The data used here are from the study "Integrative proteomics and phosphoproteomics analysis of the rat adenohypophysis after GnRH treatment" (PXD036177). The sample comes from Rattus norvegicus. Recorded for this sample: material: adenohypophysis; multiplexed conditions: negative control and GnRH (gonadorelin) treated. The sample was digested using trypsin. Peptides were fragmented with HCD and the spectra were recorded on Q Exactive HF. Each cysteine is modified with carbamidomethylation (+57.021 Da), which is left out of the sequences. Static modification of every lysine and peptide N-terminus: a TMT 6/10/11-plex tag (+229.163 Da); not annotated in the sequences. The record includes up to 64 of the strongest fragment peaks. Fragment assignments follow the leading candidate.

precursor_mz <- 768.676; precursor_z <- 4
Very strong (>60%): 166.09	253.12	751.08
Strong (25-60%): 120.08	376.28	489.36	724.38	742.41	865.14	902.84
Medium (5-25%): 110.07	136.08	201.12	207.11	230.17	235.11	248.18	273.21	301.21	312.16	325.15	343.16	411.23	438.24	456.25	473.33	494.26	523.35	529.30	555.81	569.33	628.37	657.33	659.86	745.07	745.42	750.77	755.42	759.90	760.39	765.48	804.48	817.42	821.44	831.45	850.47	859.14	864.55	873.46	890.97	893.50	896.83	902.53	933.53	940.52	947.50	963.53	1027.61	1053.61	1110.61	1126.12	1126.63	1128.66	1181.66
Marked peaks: y1 166.09, y2 253.12, y7 724.38, y8 821.44, y19^3 745.07, b1 301.21, b3 529.30, b4 628.37, b5 742.41, b7 940.52, b8 1053.61, b9 1110.61, b10 1181.66, b11^2 659.86, b13^2 759.90, b14^2 817.42, b16^2 947.50, b17^2 1126.12, b17^3 751.08, b20^3 831.45, b21^3 865.14, b22^3 902.84, y2-H2O 235.11, a1 273.21, int(IS) 201.12, int(PSGT) 343.16, int(PSGTL) 456.25, int(PSGTLI) 569.33, imm(H) 110.07, imm(F) 120.08, tag ion 230.17, b17^2+i 1126.63
First choice: APMVNPTLGAHEADFLKPSGTLISF
Assignment confidence: 99%
Formula: C135[13C]8H225N31[15N]2O39S
Calculated monoisotopic mass: 3070.6567 Da
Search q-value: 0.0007
Source protein: proton-translocating NAD(P)(+) transhydrogenase (Nnt, A0A8I6A0P0)
Residues: 185-209
Protein's organism: Rattus norvegicus
Measured neutral mass: 3070.675 Da
Peptide ends: one end was not made by the enzyme
Residues whose order the peaks leave open: P2-M3, E12-A13, F15-L16, S19-G20